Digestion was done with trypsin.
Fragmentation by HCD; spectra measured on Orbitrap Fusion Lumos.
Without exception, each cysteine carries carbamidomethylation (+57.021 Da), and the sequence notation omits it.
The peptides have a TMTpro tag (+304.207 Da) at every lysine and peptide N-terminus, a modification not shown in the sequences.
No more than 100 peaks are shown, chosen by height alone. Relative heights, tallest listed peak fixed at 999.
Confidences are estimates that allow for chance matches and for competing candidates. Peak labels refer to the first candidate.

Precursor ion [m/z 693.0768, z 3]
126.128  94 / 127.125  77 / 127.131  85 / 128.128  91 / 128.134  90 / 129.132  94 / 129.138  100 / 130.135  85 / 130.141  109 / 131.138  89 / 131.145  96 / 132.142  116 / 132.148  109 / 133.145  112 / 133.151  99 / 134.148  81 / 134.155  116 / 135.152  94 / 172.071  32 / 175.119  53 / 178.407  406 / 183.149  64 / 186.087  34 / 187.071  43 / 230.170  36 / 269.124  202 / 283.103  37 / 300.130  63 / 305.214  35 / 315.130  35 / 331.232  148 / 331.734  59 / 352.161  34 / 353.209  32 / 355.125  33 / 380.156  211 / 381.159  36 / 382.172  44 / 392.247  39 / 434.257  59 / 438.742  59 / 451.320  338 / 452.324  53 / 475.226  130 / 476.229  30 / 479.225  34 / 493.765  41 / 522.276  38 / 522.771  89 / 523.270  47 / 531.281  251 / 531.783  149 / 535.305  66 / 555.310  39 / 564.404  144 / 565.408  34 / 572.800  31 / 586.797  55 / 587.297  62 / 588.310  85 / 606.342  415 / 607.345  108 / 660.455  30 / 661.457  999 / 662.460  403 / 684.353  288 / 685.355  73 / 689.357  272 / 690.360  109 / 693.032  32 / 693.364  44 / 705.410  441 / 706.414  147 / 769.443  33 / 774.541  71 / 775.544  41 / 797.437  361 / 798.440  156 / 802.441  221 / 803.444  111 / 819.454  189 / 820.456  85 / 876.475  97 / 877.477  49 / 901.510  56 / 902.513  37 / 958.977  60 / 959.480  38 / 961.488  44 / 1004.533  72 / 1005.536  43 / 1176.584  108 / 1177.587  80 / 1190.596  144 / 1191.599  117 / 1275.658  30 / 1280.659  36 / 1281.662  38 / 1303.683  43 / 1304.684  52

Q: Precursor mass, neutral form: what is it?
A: With 1.00728 as the proton mass, (m/z − 1.00728) × 3 = 2076.209 Da.

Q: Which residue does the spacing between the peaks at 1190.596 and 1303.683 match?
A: The gap comes to 113.087. The residue that fits is leucine or isoleucine (L/I), residue mass 113.084.

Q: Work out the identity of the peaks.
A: 126.128 reporter, 127.125 reporter, 127.131 reporter, 128.128 reporter, 128.134 reporter, 129.132 reporter, 129.138 reporter, 130.135 reporter, 130.141 reporter, 131.138 reporter, 131.145 reporter, 132.142 reporter, 132.148 reporter, 133.145 reporter, 133.151 reporter, 134.148 reporter, 134.155 reporter, 135.152 reporter, 172.071 internal NG, 186.087 internal GQ, 187.071 internal GE, 300.130 internal NGQ, 305.214 cleaved tag, 315.130 internal QGE, 331.232 y3²⁺, 331.734 y3²⁺ isotope, 434.257 b1, 451.320 y1, 452.324 y1 isotope, 535.305 b2, 564.404 y2, 565.408 y2 isotope, 606.342 b3, 607.345 b3 isotope, 661.457 y3, 662.460 y3 isotope, 705.410 b4, 706.414 b4 isotope, 774.541 y4, 775.544 y4 isotope, 819.454 b5, 820.456 b5 isotope, 876.475 b6, 877.477 b6 isotope, 1004.533 b7, 1005.536 b7 isotope, 1190.596 b9, 1191.599 b9 isotope, 1303.683 b10, 1304.684 b10 isotope

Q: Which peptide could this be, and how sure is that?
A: ETAVNGQGELIPLK
Confidence: 0.99

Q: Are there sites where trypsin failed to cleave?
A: No, none.

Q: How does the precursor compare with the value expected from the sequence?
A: Compared with the calculated m/z (693.0765), the error amounts to +0.5 ppm.

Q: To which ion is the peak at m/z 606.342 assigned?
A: The annotation at m/z 606.342 is b3, which stands for the first 3 residues (ETA), charge 1+.